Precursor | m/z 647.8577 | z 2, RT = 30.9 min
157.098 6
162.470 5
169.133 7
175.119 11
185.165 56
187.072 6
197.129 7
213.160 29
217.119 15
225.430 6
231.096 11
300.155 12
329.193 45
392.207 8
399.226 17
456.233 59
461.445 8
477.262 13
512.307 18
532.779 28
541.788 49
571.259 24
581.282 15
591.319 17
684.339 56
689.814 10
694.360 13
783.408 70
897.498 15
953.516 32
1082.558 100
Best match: LVEGLVLDHGSR
Est. probability: 50%
Alternatives: LVEGIVLDHGSR (prob. 50%)
Peak assignments (top candidate):
175.119 → y1
185.165 → a2
187.072 → EG internal
213.160 → b2
300.155 → EGL internal
392.207 → y7++
399.226 → b4
456.233 → y4
477.262 → y9++
512.307 → b5
532.779 → y10-H2O++
541.788 → y10++
571.259 → y5
591.319 → y11++
684.339 → y6
783.408 → y7
953.516 → y9
1082.558 → y10

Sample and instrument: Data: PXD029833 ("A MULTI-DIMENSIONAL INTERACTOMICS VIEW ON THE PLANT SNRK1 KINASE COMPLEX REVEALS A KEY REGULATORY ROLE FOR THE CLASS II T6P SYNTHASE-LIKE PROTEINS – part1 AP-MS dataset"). Taxonomy: Arabidopsis thaliana. The proteins underwent trypsin digestion.